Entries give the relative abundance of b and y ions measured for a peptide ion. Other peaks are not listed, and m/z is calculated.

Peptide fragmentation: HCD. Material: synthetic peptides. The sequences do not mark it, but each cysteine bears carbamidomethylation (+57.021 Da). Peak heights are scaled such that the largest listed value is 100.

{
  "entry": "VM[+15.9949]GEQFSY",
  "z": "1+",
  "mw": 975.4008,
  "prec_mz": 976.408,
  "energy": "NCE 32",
  "mz": [182.081, 247.111, 269.113, 304.133, 416.182, 433.175, 544.240, 561.234, 708.302, 795.334],
  "intensity": [13, 100, 28, 50, 15, 71, 13, 40, 16, 6],
  "label": ["y1", "b2", "y2", "b3", "y3", "b4", "y4", "b5", "b6", "b7"]
}

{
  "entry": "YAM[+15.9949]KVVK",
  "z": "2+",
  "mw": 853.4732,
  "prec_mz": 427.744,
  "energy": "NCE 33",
  "mz": [147.113, 235.108, 246.181, 310.694, 345.250, 346.212, 382.143, 473.345, 510.238, 609.307, 620.380, 691.417, 708.375],
  "intensity": [100, 34, 36, 5, 19, 13, 15, 28, 11, 19, 43, 60, 7],
  "label": ["y1", "b2", "y2", "y5²⁺", "y3", "y6²⁺", "b3", "y4", "b4", "b5", "y5", "y6", "b6"]
}

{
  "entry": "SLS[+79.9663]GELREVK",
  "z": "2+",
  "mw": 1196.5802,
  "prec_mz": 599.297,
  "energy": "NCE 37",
  "mz": [147.113, 201.123, 246.181, 375.224, 415.740, 531.325, 644.409, 773.452, 830.473, 952.414],
  "intensity": [72, 12, 52, 7, 13, 23, 64, 27, 100, 5],
  "label": ["y1", "b2", "y2", "y3", "y7²⁺", "y4", "y5", "y6", "y7", "b8"]
}

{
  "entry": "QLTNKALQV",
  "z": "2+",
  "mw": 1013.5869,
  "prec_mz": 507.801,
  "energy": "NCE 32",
  "mz": [118.086, 242.150, 246.145, 449.261, 558.361, 656.373, 672.404, 769.457, 773.452],
  "intensity": [69, 77, 62, 65, 23, 58, 35, 27, 100],
  "label": ["y1", "b2", "y2", "b8²⁺", "y5", "b6", "y6", "b7", "y7"]
}

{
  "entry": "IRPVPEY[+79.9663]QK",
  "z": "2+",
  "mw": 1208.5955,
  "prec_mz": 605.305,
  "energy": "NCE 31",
  "mz": [147.113, 270.192, 275.171, 466.314, 468.223, 470.712, 518.201, 548.763, 563.366, 647.244, 692.409, 744.296, 935.439, 940.418, 1063.497],
  "intensity": [31, 62, 11, 100, 7, 2, 25, 12, 3, 2, 54, 89, 37, 70, 40],
  "label": ["y1", "b2", "y2", "b4", "b7²⁺", "y7²⁺", "y3", "y8²⁺", "b5", "y4", "b6", "y5", "b7", "y7", "b8"]
}

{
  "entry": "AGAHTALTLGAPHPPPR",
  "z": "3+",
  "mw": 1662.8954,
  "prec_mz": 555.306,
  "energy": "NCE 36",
  "mz": [129.066, 175.119, 233.642, 272.172, 302.172, 337.162, 350.698, 369.224, 414.727, 438.210, 447.246, 466.277, 471.269, 509.247, 521.793, 578.335, 599.820, 603.336, 613.854, 622.331, 664.378, 700.389, 723.378, 771.426, 828.448, 836.462, 893.484, 941.532, 964.521, 1042.579],
  "intensity": [1, 3, 6, 4, 4, 7, 6, 14, 2, 5, 2, 100, 3, 5, 4, 3, 2, 9, 2, 6, 3, 22, 7, 3, 14, 1, 8, 5, 8, 4],
  "label": ["b2", "y1", "y4²⁺", "y2", "y5²⁺", "b4", "y6²⁺", "y3", "y8²⁺", "b5", "b10²⁺", "y4", "y9²⁺", "b6", "y10²⁺", "y11²⁺", "b13²⁺", "y5", "y12²⁺", "b7", "y13²⁺", "y6", "b8", "y7", "y8", "b9", "b10", "y9", "b11", "y10"]
}